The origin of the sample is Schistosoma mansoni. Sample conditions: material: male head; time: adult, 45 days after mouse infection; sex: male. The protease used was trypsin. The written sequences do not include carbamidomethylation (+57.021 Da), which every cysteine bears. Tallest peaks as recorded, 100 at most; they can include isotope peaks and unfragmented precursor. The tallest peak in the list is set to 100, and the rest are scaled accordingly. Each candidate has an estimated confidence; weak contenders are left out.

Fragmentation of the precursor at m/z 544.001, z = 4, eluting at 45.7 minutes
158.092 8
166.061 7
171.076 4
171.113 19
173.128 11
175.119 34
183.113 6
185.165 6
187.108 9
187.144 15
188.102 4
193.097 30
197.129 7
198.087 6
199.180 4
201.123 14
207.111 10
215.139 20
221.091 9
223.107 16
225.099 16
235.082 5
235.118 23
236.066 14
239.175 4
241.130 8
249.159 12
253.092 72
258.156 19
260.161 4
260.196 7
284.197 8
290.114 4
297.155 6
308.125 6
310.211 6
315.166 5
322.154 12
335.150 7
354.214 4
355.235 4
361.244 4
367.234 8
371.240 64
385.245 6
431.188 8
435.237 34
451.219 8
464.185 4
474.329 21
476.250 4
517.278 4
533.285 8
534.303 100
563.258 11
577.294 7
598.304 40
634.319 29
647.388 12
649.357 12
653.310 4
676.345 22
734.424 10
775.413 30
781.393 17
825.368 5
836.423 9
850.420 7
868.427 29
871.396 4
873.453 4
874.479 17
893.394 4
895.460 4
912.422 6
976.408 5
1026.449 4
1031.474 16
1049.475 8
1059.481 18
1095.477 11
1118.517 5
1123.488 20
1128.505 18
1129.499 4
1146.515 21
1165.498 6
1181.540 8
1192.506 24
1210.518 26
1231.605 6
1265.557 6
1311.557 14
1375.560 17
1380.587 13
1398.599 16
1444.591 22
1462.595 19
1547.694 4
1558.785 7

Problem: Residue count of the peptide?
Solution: It contains 17 residues.

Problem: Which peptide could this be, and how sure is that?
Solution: DHPHEM(+15.99)RPETESLYLM(+15.99)R
How sure: 99%

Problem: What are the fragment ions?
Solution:
534.303  y4-CH4SO
253.092  b2
371.240  y3-CH4SO
598.304  y4
435.237  y3
175.119  y1
1444.591  b12-H2O
258.156  y2-CH4SO
1462.595  b12
1375.560  b11
781.393  y6-NH3
225.099  a2
1398.599  b12-CH4SO
322.154  y2
647.388  y5-CH4SO
158.092  y1-NH3
912.422  y14 2+
235.082  b2-H2O

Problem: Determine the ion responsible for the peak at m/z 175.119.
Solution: Identity of m/z 175.119: y1 - the last residue (R), charge 1+.

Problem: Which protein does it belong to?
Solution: Endoplasmic reticulum transmembrane protein (Q15ET3), residues 80 to 96; it is shared, with other genes numbering 1.